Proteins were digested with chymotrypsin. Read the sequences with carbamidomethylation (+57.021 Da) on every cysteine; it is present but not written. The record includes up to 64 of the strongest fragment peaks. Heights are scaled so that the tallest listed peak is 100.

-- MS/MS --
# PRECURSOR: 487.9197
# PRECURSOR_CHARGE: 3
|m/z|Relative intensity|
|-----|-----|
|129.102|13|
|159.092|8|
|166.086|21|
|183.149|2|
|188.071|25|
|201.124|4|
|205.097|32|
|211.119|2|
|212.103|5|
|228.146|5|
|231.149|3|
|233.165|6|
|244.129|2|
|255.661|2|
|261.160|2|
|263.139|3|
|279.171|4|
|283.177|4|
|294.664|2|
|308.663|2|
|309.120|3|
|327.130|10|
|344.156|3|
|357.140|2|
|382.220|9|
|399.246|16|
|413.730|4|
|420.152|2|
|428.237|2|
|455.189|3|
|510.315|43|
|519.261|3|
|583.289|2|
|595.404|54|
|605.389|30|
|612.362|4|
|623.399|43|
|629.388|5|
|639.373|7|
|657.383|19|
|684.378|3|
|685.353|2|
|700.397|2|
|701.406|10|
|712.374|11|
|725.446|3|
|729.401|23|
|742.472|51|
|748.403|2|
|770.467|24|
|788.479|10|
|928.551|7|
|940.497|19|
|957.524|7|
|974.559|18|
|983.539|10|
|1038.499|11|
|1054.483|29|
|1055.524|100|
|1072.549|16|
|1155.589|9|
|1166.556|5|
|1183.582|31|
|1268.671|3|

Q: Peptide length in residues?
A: The peptide has 12 residues.

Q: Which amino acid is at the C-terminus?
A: The residue is phenylalanine (F).

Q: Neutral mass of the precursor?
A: Taking the proton mass 1.00728 off the m/z and then multiplying by 3 gives 1460.737 Da.

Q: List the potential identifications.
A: RRDTSLPNDQLF (almost certain)

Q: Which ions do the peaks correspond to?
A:
166.086,y1
261.160,y2-H2O
279.171,y2
308.663,b5^2+
327.130,int. PND
413.730,b7^2+
428.237,b3
455.189,int. PNDQ
519.261,b9-H2O^2+
583.289,b10-H2O^2+
701.406,a6
712.374,b6-NH3
729.401,b6
940.497,b8
1038.499,b9-NH3
1055.524,b9
1155.589,a10
1166.556,b10-NH3
1183.582,b10

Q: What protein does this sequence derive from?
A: PERMeable eggshell (perm-4, O44144), residues 132 to 143.

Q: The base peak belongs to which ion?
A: The peak at m/z 1055.524 comes from b9, that is, the first 9 residues (RRDTSLPND), charge 1+.